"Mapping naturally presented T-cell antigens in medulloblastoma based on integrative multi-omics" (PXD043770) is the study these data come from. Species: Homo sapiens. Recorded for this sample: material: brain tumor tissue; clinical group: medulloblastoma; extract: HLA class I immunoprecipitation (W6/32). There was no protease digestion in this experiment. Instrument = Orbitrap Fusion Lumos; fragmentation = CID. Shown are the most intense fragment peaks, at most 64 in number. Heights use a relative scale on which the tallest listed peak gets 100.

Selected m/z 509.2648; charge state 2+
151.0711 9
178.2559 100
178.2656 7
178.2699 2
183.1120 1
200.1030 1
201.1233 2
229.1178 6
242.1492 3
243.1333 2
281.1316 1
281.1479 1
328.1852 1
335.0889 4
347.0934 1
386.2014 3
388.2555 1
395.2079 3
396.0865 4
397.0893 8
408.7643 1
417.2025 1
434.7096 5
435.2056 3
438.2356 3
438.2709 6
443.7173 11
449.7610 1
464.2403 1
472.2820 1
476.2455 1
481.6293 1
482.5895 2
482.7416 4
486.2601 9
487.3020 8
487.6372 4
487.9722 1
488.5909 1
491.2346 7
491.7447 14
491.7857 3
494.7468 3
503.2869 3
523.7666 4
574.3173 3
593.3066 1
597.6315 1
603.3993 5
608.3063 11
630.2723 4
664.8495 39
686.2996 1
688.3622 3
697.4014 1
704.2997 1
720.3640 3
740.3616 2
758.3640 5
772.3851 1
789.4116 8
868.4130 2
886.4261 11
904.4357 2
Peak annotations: y3 (388.26), y4 (503.29), y5 (574.32), y6 (688.36), y7 (789.41), y7(2+) (395.21), y8 (904.44), b2 (229.12), b6 (630.27), b7 (758.36), b8 (886.43), b8(2+) (443.72), y2-18 (242.15), y2-17 (243.13), y4-17 (486.26), y7-17 (772.39), y7-18(2+) (386.20), b7-18 (740.36), b8-18 (868.41), b8-18(2+) (434.71), b8-17(2+) (435.21), a2 (201.12)
Peptide: LDTNADKQL
Estimated probability: 0.99
Monoisotopic mass: 1016.5138 Da; Mass error: +1.2 ppm; Matched intensity: 25%; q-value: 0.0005; Observed mass: 1016.515 Da; Order not fixed by the main ion series: none